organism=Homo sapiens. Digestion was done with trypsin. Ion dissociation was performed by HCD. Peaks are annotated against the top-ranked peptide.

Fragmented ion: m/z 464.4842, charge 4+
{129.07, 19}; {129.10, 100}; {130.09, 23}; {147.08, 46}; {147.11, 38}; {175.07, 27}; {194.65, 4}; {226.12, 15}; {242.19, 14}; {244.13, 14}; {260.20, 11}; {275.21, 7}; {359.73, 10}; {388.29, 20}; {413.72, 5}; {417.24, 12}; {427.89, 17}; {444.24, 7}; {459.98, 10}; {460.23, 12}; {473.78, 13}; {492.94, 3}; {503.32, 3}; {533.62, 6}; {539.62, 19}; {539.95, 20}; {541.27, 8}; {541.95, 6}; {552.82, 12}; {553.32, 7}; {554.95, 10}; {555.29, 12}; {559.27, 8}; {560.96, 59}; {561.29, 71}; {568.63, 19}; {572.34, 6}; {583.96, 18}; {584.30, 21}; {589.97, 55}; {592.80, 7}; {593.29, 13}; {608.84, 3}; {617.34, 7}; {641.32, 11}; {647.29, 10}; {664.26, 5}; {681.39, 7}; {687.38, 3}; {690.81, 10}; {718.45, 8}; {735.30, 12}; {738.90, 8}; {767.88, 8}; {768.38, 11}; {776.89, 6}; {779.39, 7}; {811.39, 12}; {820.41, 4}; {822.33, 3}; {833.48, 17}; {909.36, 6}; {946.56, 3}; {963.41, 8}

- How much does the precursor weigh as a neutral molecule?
  1853.908 Da, i.e. (m/z − 1.00728) × 4.

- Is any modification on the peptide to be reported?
  Yes. To be listed: oxidation on M4.

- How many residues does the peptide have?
  It has 17 residues.

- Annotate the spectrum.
  147.11 = y1, 275.21 = y2, 388.29 = y3, 194.65 = y3^2+, 503.32 = y4, 718.45 = y6, 359.73 = y6^2+, 833.48 = y7, 417.24 = y7^2+, 946.56 = y8, 473.78 = y8^2+, 552.82 = y10^2+, 617.34 = y11^2+, 681.39 = y12^2+, 738.90 = y13^2+, 492.94 = y13^3+, 541.95 = y14^3+, 560.96 = y15^3+, 589.97 = y16^3+, 175.07 = b2, 909.36 = b9, 129.10 = y1-H2O, 130.09 = y1-NH3, 572.34 = y5-H2O, 147.08 = a2, 459.98 = p-H2O^4+, 460.23 = p-NH3^4+, 242.19 = int LK, 244.13 = int DK, 444.24 = int LDKS, 561.29 = y15^3+ 13C

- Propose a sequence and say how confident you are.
  - SSGM(+15.99)DKESALDKSDLKK (confident, 99%)

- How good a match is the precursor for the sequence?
  The expected m/z is 464.4833, making the error +2.0 ppm.

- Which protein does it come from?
  Zinc finger protein 148 (ZNF148, Q9UQR1), residues 324 to 340.